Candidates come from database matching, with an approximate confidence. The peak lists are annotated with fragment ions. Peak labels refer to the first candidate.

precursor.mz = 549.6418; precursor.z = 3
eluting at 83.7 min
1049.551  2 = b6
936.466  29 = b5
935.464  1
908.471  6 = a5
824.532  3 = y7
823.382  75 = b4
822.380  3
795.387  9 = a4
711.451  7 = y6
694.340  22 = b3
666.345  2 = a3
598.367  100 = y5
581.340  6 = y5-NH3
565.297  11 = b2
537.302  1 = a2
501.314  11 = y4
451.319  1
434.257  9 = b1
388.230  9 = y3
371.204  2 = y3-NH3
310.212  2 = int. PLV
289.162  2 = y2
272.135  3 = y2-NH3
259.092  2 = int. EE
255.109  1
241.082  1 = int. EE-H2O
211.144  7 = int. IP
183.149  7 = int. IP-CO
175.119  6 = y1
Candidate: [TMTpro]-EMEELIPLVNR, almost certain
Error: +0.1 ppm; Share of listed intensity explained: 98%; Bonds covered: 10 of 10; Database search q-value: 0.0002; Taxon: Rattus norvegicus; Order not shown by the fragments: none

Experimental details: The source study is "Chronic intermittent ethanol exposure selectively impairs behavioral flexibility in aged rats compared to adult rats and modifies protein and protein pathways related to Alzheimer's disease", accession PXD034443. The sample analysed here came from Rattus norvegicus. Proteins were subjected to digestion with trypsin. Spectra were acquired on Q Exactive HF.